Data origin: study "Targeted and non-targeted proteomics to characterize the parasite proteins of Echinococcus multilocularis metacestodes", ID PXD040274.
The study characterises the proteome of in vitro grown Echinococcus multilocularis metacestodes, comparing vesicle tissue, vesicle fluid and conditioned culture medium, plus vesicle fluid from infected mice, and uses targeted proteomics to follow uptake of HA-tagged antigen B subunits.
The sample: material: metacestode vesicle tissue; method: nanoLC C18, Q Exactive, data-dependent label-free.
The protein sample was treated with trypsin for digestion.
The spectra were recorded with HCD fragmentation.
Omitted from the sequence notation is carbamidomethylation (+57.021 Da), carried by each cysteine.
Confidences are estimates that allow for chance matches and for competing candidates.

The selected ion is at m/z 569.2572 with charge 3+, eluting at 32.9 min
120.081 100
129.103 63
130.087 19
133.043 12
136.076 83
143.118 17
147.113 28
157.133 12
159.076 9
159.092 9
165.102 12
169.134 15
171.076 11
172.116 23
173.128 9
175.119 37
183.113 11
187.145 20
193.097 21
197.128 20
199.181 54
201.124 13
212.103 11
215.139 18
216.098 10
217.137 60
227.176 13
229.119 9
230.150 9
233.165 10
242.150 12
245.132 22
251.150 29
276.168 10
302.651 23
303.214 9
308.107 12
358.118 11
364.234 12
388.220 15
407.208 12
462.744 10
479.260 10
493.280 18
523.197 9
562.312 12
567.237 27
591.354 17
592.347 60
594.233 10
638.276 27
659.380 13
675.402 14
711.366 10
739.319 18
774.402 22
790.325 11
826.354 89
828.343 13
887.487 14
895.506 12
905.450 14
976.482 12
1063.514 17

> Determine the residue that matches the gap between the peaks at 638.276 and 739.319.
A difference of 101.043 is observed; it matches threonine (T), residue mass 101.048.

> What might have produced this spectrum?
MIFCNTISTACMTR [almost certain]

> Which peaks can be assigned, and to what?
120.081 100 immonium F
129.103 63 ?
130.087 19 ?
133.043 12 immonium C(cam)
136.076 83 ?
143.118 17 ?
147.113 28 ?
157.133 12 ?
159.076 9 ?
159.092 9 ?
165.102 12 ?
169.134 15 ?
171.076 11 ?
172.116 23 ?
173.128 9 ?
175.119 37 y1
183.113 11 ?
187.145 20 ?
193.097 21 ?
197.128 20 ?
199.181 54 ?
201.124 13 ?
212.103 11 ?
215.139 18 ?
216.098 10 ?
217.137 60 a2
227.176 13 ?
229.119 9 ?
230.150 9 ?
233.165 10 ?
242.150 12 ?
245.132 22 b2
251.150 29 ?
276.168 10 y2
302.651 23 ?
303.214 9 ?
308.107 12 ?
358.118 11 ?
364.234 12 ?
388.220 15 ?
407.208 12 y3
462.744 10 ?
479.260 10 ?
493.280 18 ?
523.197 9 int. FCNT
562.312 12 ?
567.237 27 y4
591.354 17 ?
592.347 60 ?
594.233 10 ?
638.276 27 y5
659.380 13 ?
675.402 14 ?
711.366 10 ?
739.319 18 y6
774.402 22 ?
790.325 11 ?
826.354 89 y7
828.343 13 ?
887.487 14 ?
895.506 12 ?
905.450 14 ?
976.482 12 ?
1063.514 17 ?

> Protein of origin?
Steroid dehydrogenase (A0A068Y2P2), residues 154 to 167.

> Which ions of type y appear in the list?
y1, y2, y3, y4, y5, y6 and y7.